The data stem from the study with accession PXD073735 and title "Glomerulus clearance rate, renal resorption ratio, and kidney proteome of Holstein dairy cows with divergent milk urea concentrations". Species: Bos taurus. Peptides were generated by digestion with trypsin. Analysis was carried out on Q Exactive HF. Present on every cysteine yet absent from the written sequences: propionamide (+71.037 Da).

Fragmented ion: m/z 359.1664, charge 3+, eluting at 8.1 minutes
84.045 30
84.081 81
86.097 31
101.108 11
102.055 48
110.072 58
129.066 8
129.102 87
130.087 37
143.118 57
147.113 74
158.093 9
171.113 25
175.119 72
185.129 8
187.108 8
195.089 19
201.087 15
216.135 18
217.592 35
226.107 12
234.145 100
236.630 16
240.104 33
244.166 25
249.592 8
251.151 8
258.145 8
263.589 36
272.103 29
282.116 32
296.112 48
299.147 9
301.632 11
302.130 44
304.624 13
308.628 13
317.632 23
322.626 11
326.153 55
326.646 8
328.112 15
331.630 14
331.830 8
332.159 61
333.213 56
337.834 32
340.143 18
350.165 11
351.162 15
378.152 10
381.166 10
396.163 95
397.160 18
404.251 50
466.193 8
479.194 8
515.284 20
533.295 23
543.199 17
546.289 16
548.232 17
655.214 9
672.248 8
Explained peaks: y1 (147.11); y2 (234.15); y3 (333.21); y4 (404.25); y5 (533.30); b2 (195.09); b4 (396.16); b5 (543.20); b5++ (272.10); b6 (672.25); y1-H2O (129.10); y1-NH3 (130.09); y2-H2O (216.14); y5-H2O (515.28); y5-H2O++ (258.15); b4-H2O (378.15); b5-NH3++ (263.59); b6-NH3 (655.21); b6-NH3++ (328.11); prec-CH4SO+++ (337.83); internal-AV-CO (143.12); internal-AV (171.11); internal-VS (187.11); internal-EA (201.09); imm(E-H2O) (84.05); imm(K-NH3) (84.08); imm(K) (101.11); imm(E) (102.06); imm(H) (110.07)
Proposed peptide: HGSNM[Oxidation]EAVSK (confidence 99%)
Formula: C42H70N14O17S | Monoisotopic mass: 1074.4764 Da | Mass error: +0.9 ppm | Cleavages seen: 7 of 9 | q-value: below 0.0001 | Protein: Acetyl-CoA acetyltransferase 2 (ACAT2, Q17QI3) | Residues: 224-233 | Taxon: Bos taurus